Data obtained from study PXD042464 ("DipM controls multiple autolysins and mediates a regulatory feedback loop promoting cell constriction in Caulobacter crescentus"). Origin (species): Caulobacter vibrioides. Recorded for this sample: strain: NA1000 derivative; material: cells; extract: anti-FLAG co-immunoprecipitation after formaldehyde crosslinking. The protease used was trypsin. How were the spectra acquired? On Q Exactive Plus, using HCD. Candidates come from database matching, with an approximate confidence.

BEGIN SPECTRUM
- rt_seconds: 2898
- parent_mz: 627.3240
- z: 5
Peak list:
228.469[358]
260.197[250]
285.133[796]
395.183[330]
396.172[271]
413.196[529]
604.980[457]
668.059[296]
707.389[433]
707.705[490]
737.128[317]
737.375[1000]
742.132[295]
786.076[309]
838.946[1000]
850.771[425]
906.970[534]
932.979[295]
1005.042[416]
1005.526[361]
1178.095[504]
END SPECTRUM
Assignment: AVQFHPVTDEPVHFDLYRVDEHQLIK (60%); alternatively other (40%)
Measured neutral mass: 3131.584 Da
Annotation: y2 = 260.197; y11++ = 707.389; y14++ = 906.970; y14+++ = 604.980; y16++ = 1005.042; y21+++ = 850.771; int QFH = 413.196